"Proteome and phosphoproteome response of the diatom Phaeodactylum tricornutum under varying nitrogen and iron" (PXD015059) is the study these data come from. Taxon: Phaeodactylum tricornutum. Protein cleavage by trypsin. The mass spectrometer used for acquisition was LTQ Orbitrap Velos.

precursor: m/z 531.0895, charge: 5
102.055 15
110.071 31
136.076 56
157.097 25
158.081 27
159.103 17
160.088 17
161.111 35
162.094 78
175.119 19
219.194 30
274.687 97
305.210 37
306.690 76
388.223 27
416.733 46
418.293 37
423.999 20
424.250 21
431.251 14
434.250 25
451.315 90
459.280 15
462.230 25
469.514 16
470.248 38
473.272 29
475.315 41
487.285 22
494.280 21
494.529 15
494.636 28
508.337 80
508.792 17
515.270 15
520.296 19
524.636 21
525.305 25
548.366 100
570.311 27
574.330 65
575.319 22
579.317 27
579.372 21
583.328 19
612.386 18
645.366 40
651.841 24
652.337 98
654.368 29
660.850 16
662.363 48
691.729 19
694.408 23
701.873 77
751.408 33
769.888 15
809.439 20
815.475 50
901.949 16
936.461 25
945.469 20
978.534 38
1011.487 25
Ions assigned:
| m/z | ion |
|---|---|
| 102.055 | Imm-E |
| 274.687 | y2^2+ |
| 305.210 | tag ion |
| 451.315 | y1 |
| 520.296 | b3 |
| 548.366 | y2 |
| 652.337 | b10^2+ |
| 701.873 | b11^2+ |
| 751.408 | b12^2+ |
| 901.949 | b15^2+ |
| 936.461 | b16-H2O^2+ |
| 945.469 | b16^2+ |
Proposed peptides:
1. [+304.2054]-GTGLANRCPEVVGEDSITPK[+304.2054]	90%
Modified residues: an iTRAQ 8-plex tag on the N-terminus and an iTRAQ 8-plex tag on K20
Calculated mass: 2650.4210 Da
Share of listed intensity explained: 29%
Measured neutral mass: 2650.411 Da
Order not fixed by the main ion series: G1-G3, L4-E10, G13-D15, I17-T18